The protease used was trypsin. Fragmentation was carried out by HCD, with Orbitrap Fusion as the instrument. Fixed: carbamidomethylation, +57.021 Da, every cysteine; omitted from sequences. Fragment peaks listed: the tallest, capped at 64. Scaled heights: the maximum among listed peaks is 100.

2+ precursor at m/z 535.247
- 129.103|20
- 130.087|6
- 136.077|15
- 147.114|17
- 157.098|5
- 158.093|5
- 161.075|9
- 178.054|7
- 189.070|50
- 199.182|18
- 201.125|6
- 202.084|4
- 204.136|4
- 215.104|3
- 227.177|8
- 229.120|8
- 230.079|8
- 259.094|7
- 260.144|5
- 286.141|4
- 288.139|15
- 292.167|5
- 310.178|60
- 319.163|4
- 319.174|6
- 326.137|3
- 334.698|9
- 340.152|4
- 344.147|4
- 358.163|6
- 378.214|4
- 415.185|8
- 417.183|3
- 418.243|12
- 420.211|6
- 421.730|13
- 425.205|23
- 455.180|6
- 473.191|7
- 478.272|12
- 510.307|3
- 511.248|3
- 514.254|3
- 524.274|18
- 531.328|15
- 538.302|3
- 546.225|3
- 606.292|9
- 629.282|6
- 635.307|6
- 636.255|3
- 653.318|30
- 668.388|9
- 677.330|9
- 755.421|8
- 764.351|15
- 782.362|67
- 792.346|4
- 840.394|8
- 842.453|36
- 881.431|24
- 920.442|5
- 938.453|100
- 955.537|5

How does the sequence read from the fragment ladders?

In neutral form, the 2+ precursor at m/z 535.247 has a mass of 1068.479 Da.

In the y series, reading runs from the C-terminus and begins at water plus a proton (19.018):
y1 147.114: +128.096 = K
y2 310.178: +163.064 = Y
y3 425.205: +115.027 = D
y4 524.274: +99.069 = V
y5 653.318: +129.044 = E
y6 782.362: +129.044 = E
y7 881.431: +99.069 = V
y8 938.453: +57.022 = G
Spacing between the final y ion and MH+: 131.03 = M

b ladder, starting at 1.007 for a proton, read from the N-terminus:
b2 189.070: +188.063 = a mass that would fit G + M, or S + T
b3 288.139: +99.069 = V
b4 417.183: +129.044 = E
b5 546.225: +129.042 = E

The peptide assignment is MGVEEVDYK, for which the calculated mass is 1068.480 Da.

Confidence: confident
Annotation:
938.45 → y8
782.36 → y6
310.18 → y2
189.07 → b2
653.32 → y5
881.43 → y7
425.21 → y3
129.10 → y1-H2O
524.27 → y4
147.11 → y1
288.14 → b3
764.35 → y6-H2O
136.08 → immonium Y
161.08 → a2
415.19 → internal GVEE
229.12 → internal VE
259.09 → internal EE
473.19 → internal EEVD
201.13 → internal VE-CO
358.16 → internal VEE
130.09 → y1-NH3
635.31 → y5-H2O
157.10 → internal GV
920.44 → y8-H2O
292.17 → y2-H2O
260.14 → a3
340.15 → internal VEE-H2O
286.14 → internal GVE
344.15 → internal EVD
417.18 → b4
546.23 → b5
326.14 → internal EVD-H2O
215.10 → internal VD